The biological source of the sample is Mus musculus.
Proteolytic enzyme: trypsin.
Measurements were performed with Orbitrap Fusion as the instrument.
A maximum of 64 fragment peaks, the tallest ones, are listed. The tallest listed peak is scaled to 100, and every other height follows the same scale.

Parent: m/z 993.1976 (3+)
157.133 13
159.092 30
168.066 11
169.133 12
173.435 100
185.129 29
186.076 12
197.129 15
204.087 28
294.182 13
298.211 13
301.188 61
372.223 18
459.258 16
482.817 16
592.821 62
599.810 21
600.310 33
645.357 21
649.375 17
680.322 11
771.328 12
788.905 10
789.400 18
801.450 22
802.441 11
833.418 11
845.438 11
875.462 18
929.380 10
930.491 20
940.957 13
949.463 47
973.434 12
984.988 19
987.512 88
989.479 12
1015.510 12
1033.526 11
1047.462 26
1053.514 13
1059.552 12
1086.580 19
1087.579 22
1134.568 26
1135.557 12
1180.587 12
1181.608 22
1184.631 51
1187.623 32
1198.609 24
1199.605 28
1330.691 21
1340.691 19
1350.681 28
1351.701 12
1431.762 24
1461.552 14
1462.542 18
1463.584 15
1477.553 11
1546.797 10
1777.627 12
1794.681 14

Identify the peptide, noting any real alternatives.
ALLPDTEYKVTVTPVYTVGEGVSVSAPGK
Conf.: firm

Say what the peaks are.
  987.512 y11
  301.188 y3
  1187.623 y13
  185.129 b2
  1350.681 y14
  1431.762 b13
  801.450 y9
  1087.579 y12 iso1
  645.357 y7
  930.491 y10
  1086.580 y12
  1340.691 y26²⁺
  372.223 y4
  459.258 y5
  157.133 a2
  298.211 b3
  1351.701 y14 iso1
  802.441 y9 iso1
  1546.797 y16

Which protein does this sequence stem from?
Collagen alpha-1(XIV) chain (Col14a1, Q80X19), residues 798 to 826.

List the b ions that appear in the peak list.
b2, b3 and b13.